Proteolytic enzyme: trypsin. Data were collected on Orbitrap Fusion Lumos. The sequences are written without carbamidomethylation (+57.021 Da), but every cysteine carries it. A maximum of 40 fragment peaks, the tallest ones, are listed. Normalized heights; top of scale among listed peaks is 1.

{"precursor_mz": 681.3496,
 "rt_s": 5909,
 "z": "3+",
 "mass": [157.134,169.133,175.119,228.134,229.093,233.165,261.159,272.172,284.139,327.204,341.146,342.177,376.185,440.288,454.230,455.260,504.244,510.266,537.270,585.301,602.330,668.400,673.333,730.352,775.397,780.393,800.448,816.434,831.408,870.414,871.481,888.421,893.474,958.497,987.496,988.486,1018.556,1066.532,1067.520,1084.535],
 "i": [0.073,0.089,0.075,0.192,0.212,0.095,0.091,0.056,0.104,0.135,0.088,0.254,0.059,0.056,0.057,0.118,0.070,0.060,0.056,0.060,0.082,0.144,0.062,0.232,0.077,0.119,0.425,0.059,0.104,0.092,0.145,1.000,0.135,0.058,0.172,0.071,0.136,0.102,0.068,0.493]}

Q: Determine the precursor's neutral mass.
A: 2041.027 Da, from (m/z − 1.00728) × 3.

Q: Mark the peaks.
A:
175.119: y1
510.266: y4
673.333: y5
730.352: y6
831.408: y7
888.421: y8
987.496: y9
1084.535: y10
229.093: b2
342.177: b3
455.260: b4
602.330: b5
958.497: b8
870.414: y8-H2O
1066.532: y10-H2O
1067.520: y10-NH3
585.301: b5-NH3
228.134: int. NL
233.165: int. LF-CO
261.159: int. LF
341.146: int. DQP
376.185: int. FID
454.230: int. IDQP
504.244: int. FIDQ

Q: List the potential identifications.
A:
1) NNLLFIDQPVGTGYSFTR: 99%

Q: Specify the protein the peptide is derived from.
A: Carboxypeptidase (g.40093, A0A1B6GYX6, Cuerna arida), residues 137 to 154.